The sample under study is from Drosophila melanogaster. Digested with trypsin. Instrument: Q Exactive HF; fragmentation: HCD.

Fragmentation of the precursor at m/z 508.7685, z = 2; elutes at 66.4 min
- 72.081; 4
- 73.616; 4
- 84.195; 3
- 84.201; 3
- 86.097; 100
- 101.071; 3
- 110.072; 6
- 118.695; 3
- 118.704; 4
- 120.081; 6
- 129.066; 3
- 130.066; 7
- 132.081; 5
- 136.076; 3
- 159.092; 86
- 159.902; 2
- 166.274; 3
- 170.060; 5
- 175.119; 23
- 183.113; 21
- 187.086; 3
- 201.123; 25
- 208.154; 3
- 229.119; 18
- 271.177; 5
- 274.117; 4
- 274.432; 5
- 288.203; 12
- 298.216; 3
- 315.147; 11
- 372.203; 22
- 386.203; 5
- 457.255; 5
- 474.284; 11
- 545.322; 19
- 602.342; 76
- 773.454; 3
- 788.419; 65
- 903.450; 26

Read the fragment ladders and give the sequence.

With m/z 508.7685 and charge 2+, the precursor has a neutral mass of 1015.522 Da.

Start at 19.018 (water plus a proton) and follow the y series from the C-terminus:
y1 175.119: +156.101 = R
y2 288.203: +113.084 = L/I
y3 474.284: +186.081 = W
y4 545.322: +71.038 = A
y5 602.342: +57.020 = G
y6 788.419: +186.077 = W
y7 903.450: +115.031 = D
Gap between the last y ion and the whole peptide (MH+): 113.08 = L/I

Peptide match LDWGAWIR; calc. mass 1015.524 Da. The masses do not tell L from I, so that choice is not read from the ladders.

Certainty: very strong, 99%
Fragment ions:
| m/z | ion |
|---|---|
| 86.10 | immonium L/I |
| 159.09 | immonium W |
| 602.34 | y5 |
| 788.42 | y6 |
| 903.45 | y7 |
| 201.12 | a2 |
| 175.12 | y1 |
| 545.32 | y4 |
| 229.12 | b2 |
| 288.20 | y2 |
| 315.15 | internal-WGA |
| 474.28 | y3 |
| 271.18 | y2-NH3 |
| 386.20 | y6-NH3++ |
| 457.26 | y3-NH3 |
| 101.07 | internal-GA-CO |
| 129.07 | internal-GA |